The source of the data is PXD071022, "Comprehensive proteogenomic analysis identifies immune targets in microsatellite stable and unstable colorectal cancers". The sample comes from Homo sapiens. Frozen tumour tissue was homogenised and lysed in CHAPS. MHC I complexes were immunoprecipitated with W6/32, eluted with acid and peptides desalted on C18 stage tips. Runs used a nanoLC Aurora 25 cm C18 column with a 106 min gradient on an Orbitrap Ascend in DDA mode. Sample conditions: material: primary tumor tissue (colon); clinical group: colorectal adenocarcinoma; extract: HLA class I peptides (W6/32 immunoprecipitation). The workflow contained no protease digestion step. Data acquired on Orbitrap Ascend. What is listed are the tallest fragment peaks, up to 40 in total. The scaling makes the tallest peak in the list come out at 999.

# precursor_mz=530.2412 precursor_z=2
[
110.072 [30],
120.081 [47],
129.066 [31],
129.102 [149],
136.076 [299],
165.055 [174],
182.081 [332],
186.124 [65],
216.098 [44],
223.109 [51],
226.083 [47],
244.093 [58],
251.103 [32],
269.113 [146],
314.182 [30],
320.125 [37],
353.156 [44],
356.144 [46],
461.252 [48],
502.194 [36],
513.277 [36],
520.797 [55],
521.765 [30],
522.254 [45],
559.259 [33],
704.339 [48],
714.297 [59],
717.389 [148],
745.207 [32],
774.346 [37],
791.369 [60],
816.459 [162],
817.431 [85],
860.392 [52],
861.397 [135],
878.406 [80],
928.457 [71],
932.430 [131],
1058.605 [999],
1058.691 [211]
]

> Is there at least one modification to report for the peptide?
No reportable modification.

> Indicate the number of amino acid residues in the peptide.
9 residues.

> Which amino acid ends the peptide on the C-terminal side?
It is tyrosine (Y).

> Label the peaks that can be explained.
182.081 -> y1, 269.113 -> y2, 356.144 -> y3, 186.124 -> b2, 314.182 -> b3, 461.252 -> b4, 704.339 -> b6, 791.369 -> b7, 878.406 -> b8, 251.103 -> y2-H2O, 774.346 -> b7-NH3, 860.392 -> b8-H2O, 120.081 -> immonium F, 136.076 -> immonium Y

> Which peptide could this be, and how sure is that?
GKQFNESSY (prob. 99%)